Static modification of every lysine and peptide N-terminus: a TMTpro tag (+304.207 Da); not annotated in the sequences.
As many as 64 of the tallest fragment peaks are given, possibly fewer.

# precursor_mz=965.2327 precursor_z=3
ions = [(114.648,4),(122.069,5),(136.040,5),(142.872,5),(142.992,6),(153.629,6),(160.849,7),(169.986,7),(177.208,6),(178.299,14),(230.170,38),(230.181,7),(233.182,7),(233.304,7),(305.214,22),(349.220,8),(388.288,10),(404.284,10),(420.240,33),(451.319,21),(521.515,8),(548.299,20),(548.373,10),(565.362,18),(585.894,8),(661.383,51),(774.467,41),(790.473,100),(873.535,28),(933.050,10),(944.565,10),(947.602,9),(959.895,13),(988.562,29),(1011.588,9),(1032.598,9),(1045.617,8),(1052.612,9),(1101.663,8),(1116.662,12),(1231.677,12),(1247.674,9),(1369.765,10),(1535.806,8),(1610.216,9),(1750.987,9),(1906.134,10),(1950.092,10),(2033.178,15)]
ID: DQLIVDLLKEEQAPQNK
Estimated probability: 0.99
Calculated mass: 2892.6742 Da
Precursor error: +0.7 ppm
Matched intensity: 54%
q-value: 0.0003
Source protein: L-lactate dehydrogenase (Ldha, Q3THB4)
Location: 6-22
Taxon: Mus musculus
Measured neutral mass: 2892.676 Da
Residues the ladder does not order: L7-Q12, P14-Q15
Fragment ions:
| m/z | ion |
|---|---|
| 305.214 | intact tag |
| 420.240 | b1+ |
| 451.319 | y1+ |
| 548.299 | b2+ |
| 565.362 | y2+ |
| 661.383 | b3+ |
| 774.467 | b4+ |
| 790.473 | y4+ |
| 873.535 | b5+ |
| 988.562 | b6+ |
| 1052.612 | b13++ |
| 1906.134 | y11+ |
| 2033.178 | b12+ |

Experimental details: Sampled organism(s): Mus musculus. Proteolysis was carried out with trypsin. Acquisition was done on Orbitrap Fusion Lumos.